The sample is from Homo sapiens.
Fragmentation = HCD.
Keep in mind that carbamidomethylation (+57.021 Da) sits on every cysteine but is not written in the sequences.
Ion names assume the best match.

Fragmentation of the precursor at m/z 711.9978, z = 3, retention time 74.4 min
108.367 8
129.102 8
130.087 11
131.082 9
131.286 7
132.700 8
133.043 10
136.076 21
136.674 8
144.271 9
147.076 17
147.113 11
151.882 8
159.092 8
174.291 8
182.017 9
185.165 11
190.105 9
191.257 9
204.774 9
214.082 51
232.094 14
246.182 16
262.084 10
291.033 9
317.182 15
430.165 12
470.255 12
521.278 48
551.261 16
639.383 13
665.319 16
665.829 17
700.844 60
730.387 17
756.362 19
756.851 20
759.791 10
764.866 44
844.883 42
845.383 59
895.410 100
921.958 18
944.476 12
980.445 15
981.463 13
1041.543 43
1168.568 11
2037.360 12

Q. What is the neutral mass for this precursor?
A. Using (m/z − 1.00728) × 3, the mass is 2132.972 Da.

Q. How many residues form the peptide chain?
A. 20 residues long.

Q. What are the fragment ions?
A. y1-H2O = 129.102; y1-NH3 = 130.087; immonium C(cam) = 133.043; a2 = 147.076; y1 = 147.113; b3-H2O = 214.082; b3 = 232.094; y2 = 246.182; int(TC) = 262.084; y9^2 = 521.278; y12^2 = 665.319; y13^2 = 700.844; y14-NH3^2 = 756.362; y14^2 = 764.866; y15^2 = 844.883; y15^2 iso1 = 845.383; y16^2 = 895.410; y18^2 = 980.445; y9 = 1041.543

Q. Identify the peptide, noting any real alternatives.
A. SSGLTCQAAGCPPGRVCEVK - 99%

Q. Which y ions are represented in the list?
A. y1, y2, y9, y12, y13, y14, y15, y16 and y18.

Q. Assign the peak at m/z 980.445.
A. The peak at m/z 980.445 is the ion y18^2, which here means the last 18 residues (GLTCQAAGCPPGRVCEVK), charge 2+.

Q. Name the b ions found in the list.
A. b3.